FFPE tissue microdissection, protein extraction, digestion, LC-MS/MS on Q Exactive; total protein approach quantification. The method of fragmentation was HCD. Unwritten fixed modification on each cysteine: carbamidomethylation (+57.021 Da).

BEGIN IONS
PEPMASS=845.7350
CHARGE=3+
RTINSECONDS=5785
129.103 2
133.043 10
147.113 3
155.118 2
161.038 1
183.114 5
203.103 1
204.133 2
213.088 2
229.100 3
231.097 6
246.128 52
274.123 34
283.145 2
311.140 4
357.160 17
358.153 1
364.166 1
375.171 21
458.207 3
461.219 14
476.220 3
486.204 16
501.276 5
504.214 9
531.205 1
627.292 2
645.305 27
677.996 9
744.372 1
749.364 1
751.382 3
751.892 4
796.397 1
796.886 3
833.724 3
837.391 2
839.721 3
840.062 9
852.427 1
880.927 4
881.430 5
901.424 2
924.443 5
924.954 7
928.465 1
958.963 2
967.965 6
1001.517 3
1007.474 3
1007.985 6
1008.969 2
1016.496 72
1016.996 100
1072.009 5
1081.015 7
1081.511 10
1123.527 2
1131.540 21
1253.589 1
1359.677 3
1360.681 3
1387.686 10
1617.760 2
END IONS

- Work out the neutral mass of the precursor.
  It is 2534.183 Da, since (m/z − 1.00728) × 3 gives that value.

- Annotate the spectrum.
  1016.996 is y_21(2+) isotope, 1016.496 is y_21(2+), 246.128 is a_2, 274.123 is b_2, 645.305 is y_6, 1131.540 is y_23(2+), 375.171 is b_3, 357.160 is b_3-H2O, 486.204 is b_4-H2O, 461.219 is y_4, 1081.511 is y_22(2+) isotope, 133.043 is a_1, 504.214 is b_4, 840.062 is p-NH3(3+), 1081.015 is y_22(2+), 1007.985 is y_21-NH3(2+), 967.965 is y_20(2+), 231.097 is internal TE, 881.430 is y_18(2+) isotope, 1072.009 is y_22-H2O(2+), 880.927 is y_18(2+), 476.220 is a_4, 147.113 is y_1, 627.292 is y_6-H2O, 213.088 is internal TE-H2O, 958.963 is y_20-H2O(2+), 129.103 is y_1-H2O, 204.133 is y_2, 531.205 is internal PSSGSD, 744.372 is y_7, 203.103 is internal TE-CO, 852.427 is y_17(2+), 364.166 is y_3

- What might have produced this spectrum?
  1. CLTEPSSGSDAASIRTSAVPSPCGK [near certain]

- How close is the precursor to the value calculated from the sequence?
  A theoretical m/z of 845.7320 puts the error at +3.6 ppm.

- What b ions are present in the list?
  b2, b3 and b4.

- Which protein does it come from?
  Very long-chain specific acyl-CoA dehydrogenase, mitochondrial (ACADVL, P49748), residues 215 to 239.